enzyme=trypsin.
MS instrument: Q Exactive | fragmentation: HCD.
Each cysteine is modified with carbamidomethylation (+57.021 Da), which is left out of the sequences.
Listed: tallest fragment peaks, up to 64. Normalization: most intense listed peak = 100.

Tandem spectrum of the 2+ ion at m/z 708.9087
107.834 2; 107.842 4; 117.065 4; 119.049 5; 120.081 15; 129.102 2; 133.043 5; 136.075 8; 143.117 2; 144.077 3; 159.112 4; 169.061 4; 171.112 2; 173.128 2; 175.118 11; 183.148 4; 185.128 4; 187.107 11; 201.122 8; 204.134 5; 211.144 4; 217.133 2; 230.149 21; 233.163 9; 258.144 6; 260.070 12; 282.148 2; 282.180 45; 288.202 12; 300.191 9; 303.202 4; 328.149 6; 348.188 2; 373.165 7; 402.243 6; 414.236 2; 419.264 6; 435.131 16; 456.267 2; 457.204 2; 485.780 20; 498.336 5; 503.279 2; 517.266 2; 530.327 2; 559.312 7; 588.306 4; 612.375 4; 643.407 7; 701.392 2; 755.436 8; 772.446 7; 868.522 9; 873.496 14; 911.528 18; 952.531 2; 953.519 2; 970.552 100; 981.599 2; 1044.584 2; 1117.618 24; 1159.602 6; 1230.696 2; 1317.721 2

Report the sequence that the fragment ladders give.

A neutral mass of 1415.803 Da follows from the precursor at m/z 708.9087 with charge 2+.

y series, read from the C-terminus, beginning at water plus a proton (19.018):
y1 175.118: +156.100 = R
y2 288.202: +113.084 = L/I
y4 530.327: +242.125 = possibly E + L/I, or K + N (order not shown)
y5 643.407: +113.080 = L/I
y6 772.446: +129.039 = E
y7 873.496: +101.050 = T
y8 970.552: +97.056 = P
y9 1117.618: +147.066 = F
y10 1230.696: +113.078 = L/I
y11 1317.721: +87.025 = S
Final y -> MH+: 99.09 = V

b series | from N-terminus | start H+ (1.007):
b2 187.107: +186.100 = possibly S + V (order not shown)
b3 300.191: +113.084 = L/I

Sequence with mass gaps: VSLFPTEL<242.125>LR. Mass does not tell L from I, so L stands for either.

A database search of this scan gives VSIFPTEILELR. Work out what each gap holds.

Gap 242.125 -> LE (242.127)
The peptide's calculated mass is 1415.802 Da.

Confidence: confident, 99%
Peaks accounted for: 120.081 imm(F) | 159.112 a2 | 173.128 internal-SI-CO | 175.118 y1 | 187.107 b2 | 201.122 internal-SI | 282.180 b3-H2O | 288.202 y2 | 300.191 b3 | 328.149 internal-PTE | 348.188 internal-SIF | 485.780 y8(2+) | 530.327 y4 | 559.312 y9(2+) | 643.407 y5 | 755.436 y6-NH3 | 772.446 y6 | 873.496 y7 | 952.531 y8-H2O | 953.519 y8-NH3 | 970.552 y8 | 1117.618 y9 | 1230.696 y10 | 1317.721 y11